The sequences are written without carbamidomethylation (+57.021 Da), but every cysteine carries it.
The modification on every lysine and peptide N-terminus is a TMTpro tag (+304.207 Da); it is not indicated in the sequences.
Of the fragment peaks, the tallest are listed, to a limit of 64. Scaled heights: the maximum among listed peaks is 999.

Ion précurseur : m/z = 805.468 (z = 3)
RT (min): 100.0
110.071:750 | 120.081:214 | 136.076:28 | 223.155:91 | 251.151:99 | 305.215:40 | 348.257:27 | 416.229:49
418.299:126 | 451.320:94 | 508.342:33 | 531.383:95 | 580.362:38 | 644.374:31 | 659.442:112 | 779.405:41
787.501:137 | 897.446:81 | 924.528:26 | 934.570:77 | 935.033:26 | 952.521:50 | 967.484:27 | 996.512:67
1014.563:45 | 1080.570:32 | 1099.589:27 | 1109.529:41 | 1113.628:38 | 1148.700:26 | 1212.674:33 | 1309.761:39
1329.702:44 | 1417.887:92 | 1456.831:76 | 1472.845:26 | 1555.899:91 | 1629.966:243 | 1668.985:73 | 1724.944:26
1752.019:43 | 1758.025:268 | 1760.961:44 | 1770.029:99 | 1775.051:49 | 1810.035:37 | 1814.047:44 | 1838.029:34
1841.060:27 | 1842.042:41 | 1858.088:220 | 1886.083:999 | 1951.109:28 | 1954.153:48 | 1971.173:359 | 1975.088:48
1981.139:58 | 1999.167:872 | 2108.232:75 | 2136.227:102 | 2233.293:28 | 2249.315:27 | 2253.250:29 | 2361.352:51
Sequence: LIQQFLTLRPDQQLHIF [very high]
Modified residues: only the fixed ones | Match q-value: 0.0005 | Precursor neutral mass: 2413.382 Da | Peptide ends: one end was not made by the enzyme | Residues the ladder does not order: L6-T7, L8-R9, P10-D11
Assignments: {"416.229": "y3", "418.299": "b1", "531.383": "b2", "659.442": "b3", "787.501": "b4", "934.570": "b5", "1148.700": "b7", "1417.887": "b9", "1629.966": "b11", "1758.025": "b12", "1886.083": "b13", "1999.167": "b14", "2136.227": "b15", "2249.315": "b16", "935.033": "b13-NH3++", "1858.088": "a13", "1971.173": "a14", "2108.232": "a15", "223.155": "int. LH-CO", "251.151": "int. LH", "110.071": "H immonium", "120.081": "F immonium", "305.215": "whole tag"}

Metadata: Taxonomy: Rattus norvegicus. Experimental condition: material: hippocampus; time: aged (70 weeks old at start); tmt mix: ethanol gavage and water gavage rats; fraction: 3. Protease: trypsin. Data acquired on Q Exactive HF.